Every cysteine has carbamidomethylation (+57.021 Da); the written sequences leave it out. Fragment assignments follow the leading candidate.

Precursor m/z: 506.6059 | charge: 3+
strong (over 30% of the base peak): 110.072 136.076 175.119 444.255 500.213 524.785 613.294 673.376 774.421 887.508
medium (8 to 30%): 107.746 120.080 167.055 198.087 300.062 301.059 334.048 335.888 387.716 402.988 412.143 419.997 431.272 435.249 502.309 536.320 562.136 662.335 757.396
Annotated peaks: y1 = 175.119, y4 = 431.272, y5 = 502.309, y7 = 673.376, y8 = 774.421, y8(2+) = 387.716, y9 = 887.508, y9(2+) = 444.255, y11(2+) = 536.320, y8-NH3 = 757.396, y9-H2O(2+) = 435.249, b2-H2O = 198.087, b6-H2O = 500.213, b7-H2O = 613.294
Possible sequences:
#1 QSSGSALLTGNAGAKR, probability 0.90
Formula: C61H108N22O23; Calculated mass: 1516.7958 Da; Precursor error: +0.1 ppm; Protein: Nephrocystin 3-like N-terminal domain-containing protein (ASPBRDRAFT_162737, A0A1L9U5M6); Organism: Aspergillus brasiliensis; Neutral mass: 1516.796 Da; Order not shown by the fragments: Q1-S5, A6-L7, G10-N11, G13-K15

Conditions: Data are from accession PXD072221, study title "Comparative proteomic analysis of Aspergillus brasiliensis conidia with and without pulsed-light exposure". Species sampled: Aspergillus brasiliensis CBS 101740. Recorded for this sample: strain: CBS 101740; material: conidia; treatment: untreated control; dose: 0 J/cm2. enzyme=trypsin. Recorded on Q Exactive HF.